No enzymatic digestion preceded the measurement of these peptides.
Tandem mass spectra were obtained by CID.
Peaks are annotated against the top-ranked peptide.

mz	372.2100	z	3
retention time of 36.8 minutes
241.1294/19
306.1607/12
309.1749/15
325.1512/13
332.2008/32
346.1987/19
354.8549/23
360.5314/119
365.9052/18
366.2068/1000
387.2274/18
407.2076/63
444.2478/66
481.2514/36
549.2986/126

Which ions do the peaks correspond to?
306.1607 -> y2 +MR; 407.2076 -> y3 +T; 309.1749 -> y5^2+ +PL; 387.2274 -> y6^2+ +R; 444.2478 -> y7^2+ +N; 325.1512 -> b3-NH3; 481.2514 -> b4-NH3; 241.1294 -> b4-NH3^2+; 346.1987 -> b6-NH3^2+; 366.2068 -> prec-H2O^3+

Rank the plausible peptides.
1. QVNRPLTMR: very high

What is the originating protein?
Erythroid transcription factor (GATA1, P15976), residues 290 to 298.

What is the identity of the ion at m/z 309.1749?
The ion observed at m/z 309.1749 is y5^2+. It represents the last 5 residues (PLTMR), charge 2+.